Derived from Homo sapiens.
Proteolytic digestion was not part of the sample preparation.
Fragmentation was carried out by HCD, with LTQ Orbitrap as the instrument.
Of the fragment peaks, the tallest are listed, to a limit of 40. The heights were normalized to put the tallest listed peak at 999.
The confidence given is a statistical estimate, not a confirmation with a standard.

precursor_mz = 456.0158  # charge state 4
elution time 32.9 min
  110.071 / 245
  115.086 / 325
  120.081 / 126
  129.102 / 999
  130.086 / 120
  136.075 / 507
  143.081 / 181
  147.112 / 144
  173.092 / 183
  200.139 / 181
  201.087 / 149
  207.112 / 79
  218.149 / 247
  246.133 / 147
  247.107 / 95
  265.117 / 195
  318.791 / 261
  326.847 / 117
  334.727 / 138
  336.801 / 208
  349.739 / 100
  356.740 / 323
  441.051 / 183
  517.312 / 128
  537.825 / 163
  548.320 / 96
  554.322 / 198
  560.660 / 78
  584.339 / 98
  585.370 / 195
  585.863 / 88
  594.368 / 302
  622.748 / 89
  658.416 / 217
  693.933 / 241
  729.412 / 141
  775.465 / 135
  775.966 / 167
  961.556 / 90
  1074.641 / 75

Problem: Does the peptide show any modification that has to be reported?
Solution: Nope.

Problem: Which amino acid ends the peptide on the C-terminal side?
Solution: Lysine (K)

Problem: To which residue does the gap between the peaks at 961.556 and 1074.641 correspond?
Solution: The interval measures 113.085 and matches leucine or isoleucine (L/I), residue mass 113.084.

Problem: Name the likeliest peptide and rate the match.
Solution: AAEYAKLLAKRMKEAK - 99%

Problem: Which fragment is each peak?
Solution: 147.11 -> y1; 218.15 -> y2; 961.56 -> y8; 1074.64 -> y9; 537.83 -> y9(2+); 594.37 -> y10(2+); 658.42 -> y11(2+); 693.93 -> y12(2+); 775.47 -> y13(2+); 517.31 -> y13(3+); 143.08 -> b2; 129.10 -> y1-H2O; 130.09 -> y1-NH3; 200.14 -> y2-H2O; 729.41 -> b13-NH3(2+); 115.09 -> a2; 173.09 -> int. AE-CO; 201.09 -> int. AE; 136.08 -> imm Y; 775.97 -> y13(2+) isotope

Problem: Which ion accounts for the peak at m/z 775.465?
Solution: What appears at m/z 775.465 is y13(2+), namely the last 13 residues (YAKLLAKRMKEAK), charge 2+.

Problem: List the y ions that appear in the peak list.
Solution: y1, y2, y8, y9, y10, y11, y12 and y13.

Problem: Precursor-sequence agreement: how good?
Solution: m/z (calc) = 456.0158; error = -0.1 ppm.

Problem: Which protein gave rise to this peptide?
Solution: Small ribosomal subunit protein eS6 (RPS6, P62753), residues 206 to 221.